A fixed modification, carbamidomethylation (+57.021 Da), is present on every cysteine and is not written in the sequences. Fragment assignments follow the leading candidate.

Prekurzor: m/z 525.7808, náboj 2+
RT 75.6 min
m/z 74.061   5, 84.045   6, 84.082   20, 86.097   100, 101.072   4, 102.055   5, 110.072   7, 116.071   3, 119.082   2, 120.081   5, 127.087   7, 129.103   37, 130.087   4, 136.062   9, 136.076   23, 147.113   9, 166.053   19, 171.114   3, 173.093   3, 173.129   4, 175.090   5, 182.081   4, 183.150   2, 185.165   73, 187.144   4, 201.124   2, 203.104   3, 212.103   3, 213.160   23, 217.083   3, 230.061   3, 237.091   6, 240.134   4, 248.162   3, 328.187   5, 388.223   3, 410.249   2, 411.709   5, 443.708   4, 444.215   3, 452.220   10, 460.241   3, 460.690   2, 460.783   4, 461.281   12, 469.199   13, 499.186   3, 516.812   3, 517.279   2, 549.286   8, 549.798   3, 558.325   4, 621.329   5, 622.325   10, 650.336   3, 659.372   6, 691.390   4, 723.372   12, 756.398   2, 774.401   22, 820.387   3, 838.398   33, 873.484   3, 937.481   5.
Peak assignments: 147.113 -> y1; 248.162 -> y2; 452.220 -> y4; 622.325 -> y6; 723.372 -> y7; 838.398 -> y8; 213.160 -> b2; 328.187 -> b3; 129.103 -> y1-H2O; 130.087 -> y1-NH3; 388.223 -> y4-CH4SO; 558.325 -> y6-CH4SO; 659.372 -> y7-CH4SO; 774.401 -> y8-CH4SO; 820.387 -> y8-H2O; 185.165 -> a2; 171.114 -> internal GI; 217.083 -> internal DT; 74.061 -> immonium T; 84.082 -> immonium K-NH3; 86.097 -> immonium L/I
Likeliest peptide: LVDTGIGM(+15.99)TK (tentative); alternatively IVDTGIGM(+15.99)TK (tentative)

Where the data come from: The biological source of the sample is Homo sapiens. Sample details: material: glioblastoma cell line cells. MS/MS fragmentation: HCD.